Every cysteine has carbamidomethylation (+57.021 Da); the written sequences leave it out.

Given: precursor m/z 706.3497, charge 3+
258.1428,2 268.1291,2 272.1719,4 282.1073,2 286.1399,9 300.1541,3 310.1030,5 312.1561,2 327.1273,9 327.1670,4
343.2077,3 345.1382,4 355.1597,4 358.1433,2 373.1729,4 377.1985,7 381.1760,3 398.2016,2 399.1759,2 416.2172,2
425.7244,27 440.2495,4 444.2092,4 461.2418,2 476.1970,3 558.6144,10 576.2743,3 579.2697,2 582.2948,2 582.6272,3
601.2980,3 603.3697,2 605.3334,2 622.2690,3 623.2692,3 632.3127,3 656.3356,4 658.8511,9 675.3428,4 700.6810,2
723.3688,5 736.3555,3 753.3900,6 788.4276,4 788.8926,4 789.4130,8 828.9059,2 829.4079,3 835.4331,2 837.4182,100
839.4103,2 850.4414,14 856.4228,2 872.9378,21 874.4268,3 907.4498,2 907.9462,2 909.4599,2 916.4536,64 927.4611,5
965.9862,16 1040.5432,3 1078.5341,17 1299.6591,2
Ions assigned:
a3	258.1428
b3-H2O	268.1291
b3	286.1399
b4-H2O	355.1597
internal PME	358.1433
b4	373.1729
a5	416.2172
b5	444.2092
y10++	658.8511
y11++	723.3688
y5	736.3555
y12++	788.8926
y13-NH3++	828.9059
y13-NH3++ isotope	829.4079
y6	835.4331
y13++	837.4182
y14++	872.9378
y15-H2O++	907.4498
y15-NH3++	907.9462
y15++	916.4536
y16++	965.9862
y10-NH3	1299.6591
Match: GEVSAPMEPVREVMPWFR, 99%
Modified residues: none; Precursor error: +1.8 ppm; Intensity explained: 57%; Cleavages seen: 9 of 17; From protein: exoribonuclease II (MXAN_0024, Q1DGB6); Location: 310-327; Order not shown by the fragments: G1-E2, P9-E12, M14-R18

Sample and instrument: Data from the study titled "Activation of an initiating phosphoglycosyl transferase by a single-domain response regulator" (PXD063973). The analysed material came from Myxococcus xanthus DK 1622. The peptides come from proteins digested with trypsin. MS/MS on Orbitrap Exploris 480, fragmentation by HCD.